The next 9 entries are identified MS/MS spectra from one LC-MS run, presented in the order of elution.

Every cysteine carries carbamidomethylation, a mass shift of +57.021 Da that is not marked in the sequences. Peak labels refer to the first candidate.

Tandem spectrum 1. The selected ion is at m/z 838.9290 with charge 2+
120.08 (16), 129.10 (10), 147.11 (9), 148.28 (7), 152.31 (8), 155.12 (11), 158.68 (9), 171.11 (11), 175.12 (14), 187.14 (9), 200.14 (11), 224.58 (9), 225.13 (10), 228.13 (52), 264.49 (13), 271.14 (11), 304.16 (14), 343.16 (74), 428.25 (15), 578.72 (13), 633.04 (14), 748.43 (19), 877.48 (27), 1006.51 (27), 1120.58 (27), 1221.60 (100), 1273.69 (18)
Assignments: [(1221.60, "y10"), (343.16, "b4"), (228.13, "b3"), (877.48, "y7"), (1120.58, "y9"), (1006.51, "y8"), (748.43, "y6"), (120.08, "immonium F"), (304.16, "y2"), (175.12, "y1"), (171.11, "b2"), (200.14, "a3")]
First choice: IGGDITNEEAFLIER
Estimated confidence: 0.99
Theoretical neutral mass: 1675.8417 Da; Mass error: +1.0 ppm; Share of listed intensity explained: 71%; Observed mass: 1675.843 Da

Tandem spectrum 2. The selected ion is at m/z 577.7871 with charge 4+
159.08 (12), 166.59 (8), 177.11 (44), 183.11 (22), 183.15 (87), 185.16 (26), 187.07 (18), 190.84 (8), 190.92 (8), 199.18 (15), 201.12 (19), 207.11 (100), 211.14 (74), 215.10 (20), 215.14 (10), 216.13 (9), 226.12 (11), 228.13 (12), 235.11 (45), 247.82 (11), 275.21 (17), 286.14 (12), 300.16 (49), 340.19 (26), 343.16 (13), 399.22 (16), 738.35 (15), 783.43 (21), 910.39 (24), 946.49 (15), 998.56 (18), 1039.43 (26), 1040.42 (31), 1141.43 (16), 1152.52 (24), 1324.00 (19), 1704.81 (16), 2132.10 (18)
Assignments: [(1040.42, "y8 isotope"), (1039.43, "y8"), (910.39, "y7"), (1152.52, "y9"), (783.43, "b7"), (201.12, "a2"), (946.49, "b8"), (738.35, "y5")]
First choice: LDSKPLEYPLIEGDFCFHK
Estimated confidence: 0.90
Theoretical neutral mass: 2307.1246 Da; Mass error: -2.3 ppm; Share of listed intensity explained: 19%; Observed mass: 2307.119 Da

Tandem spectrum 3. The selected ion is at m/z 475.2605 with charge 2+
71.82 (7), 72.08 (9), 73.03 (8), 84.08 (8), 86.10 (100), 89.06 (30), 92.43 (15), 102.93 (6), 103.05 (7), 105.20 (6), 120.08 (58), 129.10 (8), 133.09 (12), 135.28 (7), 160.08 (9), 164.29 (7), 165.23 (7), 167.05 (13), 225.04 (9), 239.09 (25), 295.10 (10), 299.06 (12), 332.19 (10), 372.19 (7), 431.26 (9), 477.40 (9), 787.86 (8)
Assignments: [(86.10, "immonium L/I"), (120.08, "immonium F"), (332.19, "y3"), (431.26, "y4"), (72.08, "immonium V"), (84.08, "immonium K-NH3"), (129.10, "y1-H2O"), (372.19, "b3")]
First choice: [Gln->pyro-Glu]-QFLFVANK
Estimated confidence: 0.90
Theoretical neutral mass: 948.5069 Da; Mass error: -0.5 ppm; Share of listed intensity explained: 51%; Observed mass: 948.506 Da

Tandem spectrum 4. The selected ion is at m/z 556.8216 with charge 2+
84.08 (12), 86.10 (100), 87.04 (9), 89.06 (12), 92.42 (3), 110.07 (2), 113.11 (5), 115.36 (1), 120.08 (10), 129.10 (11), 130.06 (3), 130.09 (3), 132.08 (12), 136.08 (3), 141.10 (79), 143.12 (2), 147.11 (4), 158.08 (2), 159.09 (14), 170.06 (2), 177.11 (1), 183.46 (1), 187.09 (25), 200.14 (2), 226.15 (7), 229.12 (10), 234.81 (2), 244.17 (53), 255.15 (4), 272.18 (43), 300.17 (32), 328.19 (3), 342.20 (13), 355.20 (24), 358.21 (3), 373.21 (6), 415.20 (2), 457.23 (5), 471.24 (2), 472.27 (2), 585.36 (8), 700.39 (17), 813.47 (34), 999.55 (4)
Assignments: [(86.10, "immonium L/I"), (244.17, "y2"), (272.18, "a2"), (813.47, "y7"), (300.17, "b2"), (355.20, "y3-H2O"), (700.39, "y6"), (159.09, "immonium W"), (342.20, "LDL internal"), (84.08, "immonium K-NH3"), (129.10, "y1-H2O"), (229.12, "LD internal"), (585.36, "y5"), (226.15, "y2-H2O"), (373.21, "y3"), (457.23, "DLVE internal"), (999.55, "y8"), (147.11, "y1"), (328.19, "DLV internal"), (130.09, "y1-NH3"), (415.20, "WLD internal")]
First choice: LWLDLVEPK
Estimated confidence: 0.99
Theoretical neutral mass: 1111.6277 Da; Mass error: +0.8 ppm; Share of listed intensity explained: 68%; Observed mass: 1111.629 Da

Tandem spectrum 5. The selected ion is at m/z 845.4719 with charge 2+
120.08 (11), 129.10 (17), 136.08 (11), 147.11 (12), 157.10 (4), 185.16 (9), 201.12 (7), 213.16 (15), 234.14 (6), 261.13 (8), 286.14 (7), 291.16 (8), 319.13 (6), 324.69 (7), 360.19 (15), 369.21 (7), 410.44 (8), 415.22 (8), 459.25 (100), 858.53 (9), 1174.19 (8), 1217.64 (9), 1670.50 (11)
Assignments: [(459.25, "y5"), (129.10, "y1-H2O"), (360.19, "b3"), (213.16, "b2"), (147.11, "y1"), (1217.64, "y12"), (185.16, "a2"), (261.13, "LM[Oxidation] internal"), (291.16, "y3"), (369.21, "LPAS internal"), (201.12, "LS internal")]
First choice: VLM[Oxidation]LSSMNILLPASGK
Estimated confidence: 0.90
Theoretical neutral mass: 1688.9205 Da; Mass error: +5.2 ppm; Share of listed intensity explained: 68%; Observed mass: 1688.929 Da

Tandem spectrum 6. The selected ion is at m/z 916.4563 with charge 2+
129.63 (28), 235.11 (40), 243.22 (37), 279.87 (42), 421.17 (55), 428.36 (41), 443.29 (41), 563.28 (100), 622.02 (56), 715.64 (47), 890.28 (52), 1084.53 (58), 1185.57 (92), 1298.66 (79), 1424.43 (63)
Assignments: [(563.28, "y7"), (1185.57, "y13"), (1298.66, "y14"), (1084.53, "y12"), (421.17, "b4"), (235.11, "b2")]
First choice: SFADILTGYTSIGASGSGK
Estimated confidence: 0.90
Theoretical neutral mass: 1830.9000 Da; Mass error: -1.0 ppm; Share of listed intensity explained: 51%; Observed mass: 1830.898 Da

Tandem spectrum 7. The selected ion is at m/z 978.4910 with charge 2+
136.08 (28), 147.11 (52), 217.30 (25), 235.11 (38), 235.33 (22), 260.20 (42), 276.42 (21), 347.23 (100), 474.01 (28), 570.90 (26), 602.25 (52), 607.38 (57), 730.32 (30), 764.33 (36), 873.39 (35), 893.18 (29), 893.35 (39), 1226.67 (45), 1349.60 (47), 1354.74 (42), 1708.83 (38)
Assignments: [(347.23, "y3"), (607.38, "y5"), (147.11, "y1"), (602.25, "b5"), (1349.60, "b11"), (1226.67, "y10"), (1354.74, "y11"), (260.20, "y2"), (235.11, "a2"), (730.32, "b6"), (136.08, "immonium Y")]
First choice: DFTTHQYELVDFLSLK
Estimated confidence: 0.90
Theoretical neutral mass: 1954.9676 Da; Mass error: -0.1 ppm; Share of listed intensity explained: 64%; Observed mass: 1954.967 Da

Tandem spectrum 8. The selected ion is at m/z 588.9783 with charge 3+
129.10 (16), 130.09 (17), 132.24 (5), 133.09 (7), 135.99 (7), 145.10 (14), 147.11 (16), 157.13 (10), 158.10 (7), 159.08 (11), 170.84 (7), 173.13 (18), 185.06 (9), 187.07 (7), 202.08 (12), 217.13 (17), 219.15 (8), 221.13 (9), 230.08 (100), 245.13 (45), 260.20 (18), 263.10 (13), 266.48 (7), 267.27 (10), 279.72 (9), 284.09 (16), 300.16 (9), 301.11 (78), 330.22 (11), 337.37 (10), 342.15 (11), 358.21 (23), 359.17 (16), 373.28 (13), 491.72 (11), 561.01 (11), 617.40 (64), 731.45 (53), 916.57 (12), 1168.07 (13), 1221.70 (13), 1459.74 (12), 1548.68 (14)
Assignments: [(230.08, "b2"), (301.11, "b3"), (617.40, "y5"), (731.45, "y6"), (245.13, "PF internal"), (358.21, "PFI internal"), (260.20, "y2"), (130.09, "y1-NH3"), (217.13, "PF-CO internal"), (284.09, "b3-NH3"), (147.11, "y1"), (129.10, "y1-H2O"), (359.17, "NPF internal"), (373.28, "y3"), (263.10, "FD internal"), (202.08, "a2"), (159.08, "GT internal"), (300.16, "DAI internal"), (187.07, "DA internal")]
First choice: NDAIGTFDSLNPFILK
Estimated confidence: 0.90
Theoretical neutral mass: 1763.9094 Da; Mass error: +2.1 ppm; Share of listed intensity explained: 69%; Observed mass: 1763.913 Da

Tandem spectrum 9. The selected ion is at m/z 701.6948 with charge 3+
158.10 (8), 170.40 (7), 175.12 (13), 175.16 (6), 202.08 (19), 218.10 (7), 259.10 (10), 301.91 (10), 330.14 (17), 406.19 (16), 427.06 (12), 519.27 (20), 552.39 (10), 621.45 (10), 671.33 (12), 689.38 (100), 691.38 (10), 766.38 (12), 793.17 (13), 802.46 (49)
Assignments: [(689.38, "y6"), (802.46, "y7"), (519.27, "y4"), (202.08, "b2"), (330.14, "b4"), (406.19, "y3"), (175.12, "y1"), (671.33, "b7"), (259.10, "b3")]
First choice: NSGAILDIGSGCGVLGLLCAR
Estimated confidence: 0.90
Theoretical neutral mass: 2102.0612 Da; Mass error: +0.6 ppm; Share of listed intensity explained: 71%; Observed mass: 2102.063 Da

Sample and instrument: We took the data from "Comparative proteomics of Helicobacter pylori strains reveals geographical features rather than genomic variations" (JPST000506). Experimental condition: organism: Helicobacter pylori. Protein digestion was performed with trypsin.